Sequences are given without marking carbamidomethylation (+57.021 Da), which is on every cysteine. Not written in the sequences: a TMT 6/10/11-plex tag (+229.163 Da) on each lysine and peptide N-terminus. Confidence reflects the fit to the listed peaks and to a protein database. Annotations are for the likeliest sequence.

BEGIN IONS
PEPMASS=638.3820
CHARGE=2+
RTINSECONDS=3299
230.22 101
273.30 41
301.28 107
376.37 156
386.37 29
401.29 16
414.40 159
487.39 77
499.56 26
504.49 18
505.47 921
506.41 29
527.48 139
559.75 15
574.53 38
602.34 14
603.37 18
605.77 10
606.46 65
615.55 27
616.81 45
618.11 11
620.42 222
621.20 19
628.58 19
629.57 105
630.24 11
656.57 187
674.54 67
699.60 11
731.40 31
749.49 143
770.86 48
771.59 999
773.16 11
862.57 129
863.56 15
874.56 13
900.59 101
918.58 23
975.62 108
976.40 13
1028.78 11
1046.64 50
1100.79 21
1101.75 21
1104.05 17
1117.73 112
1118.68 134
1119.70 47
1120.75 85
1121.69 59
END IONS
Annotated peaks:
| m/z | ion |
|---|---|
| 376.37 | y1 +K |
| 505.47 | y2 +E |
| 620.42 | y3 +N(deam) |
| 749.49 | y4 +E |
| 862.57 | y5 +L |
| 975.62 | y6 +L |
| 301.28 | b1 +A |
| 414.40 | b2 +L |
| 527.48 | b3 +L |
| 656.57 | b4 +E |
| 771.59 | b5 +N(deam) |
| 900.59 | b6 +E |
| 487.39 | y2-18 |
| 731.40 | y4-18 |
| 273.30 | a1 |
| 386.37 | a2 |
| 499.56 | a3 |
| 629.57 | prec-18^2+ |
| 506.41 | y2 isotope |
| 863.56 | y5 isotope |
Rank 1: ALLEN(deam)EK
Match confidence: 99%
Modifications: deamidation on N5
Elemental formula: C51[13C]8H100N10[15N]2O18
Theoretical neutral mass: 1274.7488 Da
Precursor error: +0.5 ppm
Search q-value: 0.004
Protein: Moesin (Msn, P26041)
Taxon: Mus musculus
Neutral mass: 1274.749 Da

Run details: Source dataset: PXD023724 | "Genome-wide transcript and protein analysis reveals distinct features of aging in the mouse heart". The sample analysed here came from Mus musculus. Protease: trypsin. Spectra were recorded on Orbitrap Fusion using CID fragmentation. Fragment masses are of low resolution, good to about 0.5 m/z.